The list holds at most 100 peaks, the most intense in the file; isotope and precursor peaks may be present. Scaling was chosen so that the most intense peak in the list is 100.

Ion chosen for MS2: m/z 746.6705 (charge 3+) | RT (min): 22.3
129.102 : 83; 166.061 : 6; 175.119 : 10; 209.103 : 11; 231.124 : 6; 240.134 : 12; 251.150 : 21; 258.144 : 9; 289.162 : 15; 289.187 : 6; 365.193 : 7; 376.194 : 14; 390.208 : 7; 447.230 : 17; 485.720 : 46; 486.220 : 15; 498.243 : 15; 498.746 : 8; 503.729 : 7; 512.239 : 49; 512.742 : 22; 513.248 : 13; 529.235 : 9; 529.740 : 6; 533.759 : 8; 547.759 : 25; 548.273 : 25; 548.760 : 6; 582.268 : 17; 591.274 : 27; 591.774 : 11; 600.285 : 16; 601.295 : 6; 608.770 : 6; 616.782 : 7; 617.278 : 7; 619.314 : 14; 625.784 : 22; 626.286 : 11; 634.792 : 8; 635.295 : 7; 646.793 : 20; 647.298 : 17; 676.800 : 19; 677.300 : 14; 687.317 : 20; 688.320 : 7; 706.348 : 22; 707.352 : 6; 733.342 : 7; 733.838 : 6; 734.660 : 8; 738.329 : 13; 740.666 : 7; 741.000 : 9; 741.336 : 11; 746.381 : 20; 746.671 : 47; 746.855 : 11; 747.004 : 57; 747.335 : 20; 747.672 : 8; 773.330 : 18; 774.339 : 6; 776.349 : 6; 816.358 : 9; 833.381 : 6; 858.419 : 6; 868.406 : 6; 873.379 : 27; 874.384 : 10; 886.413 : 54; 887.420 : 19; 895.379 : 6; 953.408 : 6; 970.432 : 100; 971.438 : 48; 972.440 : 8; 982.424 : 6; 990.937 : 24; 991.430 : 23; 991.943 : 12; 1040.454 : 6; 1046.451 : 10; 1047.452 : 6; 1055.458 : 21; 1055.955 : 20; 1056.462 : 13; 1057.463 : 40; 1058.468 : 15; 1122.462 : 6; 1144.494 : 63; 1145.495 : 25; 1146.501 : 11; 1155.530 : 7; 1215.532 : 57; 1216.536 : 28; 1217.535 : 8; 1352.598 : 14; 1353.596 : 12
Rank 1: KEGEEAELHASSPGESSHSGGR
Match probability: 99%
Chemical formula: C89H140N30O38; Calculated monoisotopic mass: 2236.9945 Da; Explained intensity: 77%; Backbone bonds with an ion: 16 of 21; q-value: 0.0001; Protein match: Uncharacterized protein (AXG93_2381s1380, A0A176VQ56); Taxon: Marchantia polymorpha; Observed mass: 2236.990 Da; Order not fixed by the main ion series: G3-E5, A6-E7, S17-H18
Labelled peaks: 175.119 -> y1, 209.103 -> internal HA, 240.134 -> b2-H2O, 251.150 -> internal LH, 258.144 -> b2, 289.162 -> y3, 376.194 -> y4, 485.720 -> y10²⁺, 486.220 -> y10²⁺+i, 503.729 -> b9-NH3²⁺, 512.239 -> b9²⁺, 512.742 -> b9²⁺+i, 513.248 -> b9²⁺+2i, 529.235 -> y11²⁺, 529.740 -> y11²⁺+i, 547.759 -> b10²⁺, 582.268 -> y6-H2O, 591.274 -> b11²⁺, 591.774 -> b11²⁺+i, 600.285 -> y6, 625.784 -> b12-H2O²⁺, 626.286 -> b12-H2O²⁺+i, 634.792 -> b12²⁺, 635.295 -> b12²⁺+i, 676.800 -> y14²⁺, 677.300 -> y14²⁺+i, 687.317 -> y7, 688.320 -> y7+i, 733.342 -> y15²⁺, 733.838 -> y15²⁺+i, 740.666 -> p-H2O³⁺, 741.000 -> p-H2O³⁺+i, 741.336 -> p-H2O³⁺+2i, 746.671 -> p³⁺, 747.004 -> p³⁺+i, 747.335 -> p³⁺+2i, 747.672 -> p³⁺+3i, 773.330 -> b7, 774.339 -> b7+i, 776.349 -> b15²⁺, 816.358 -> y8, 833.381 -> y17²⁺, 858.419 -> a8, 868.406 -> b8-H2O, 873.379 -> y9, 874.384 -> y9+i, 886.413 -> b8, 887.420 -> b8+i, 953.408 -> y10-NH3, 970.432 -> y10, 971.438 -> y10+i, 972.440 -> y10+2i, 982.424 -> y20-NH3²⁺, 990.937 -> y20²⁺, 991.430 -> y20²⁺+i, 1046.451 -> y21-H2O²⁺, 1055.458 -> y21²⁺, 1055.955 -> y21²⁺+i, 1056.462 -> y21²⁺+2i, 1057.463 -> y11, 1058.468 -> y11+i, 1144.494 -> y12, 1145.495 -> y12+i, 1146.501 -> y12+2i, 1215.532 -> y13, 1216.536 -> y13+i, 1217.535 -> y13+2i, 1352.598 -> y14, 1353.596 -> y14+i

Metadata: The sample originates from Marchantia polymorpha. Enzymatic digestion was performed using trypsin. How were the spectra acquired? On Orbitrap Exploris 480, using HCD.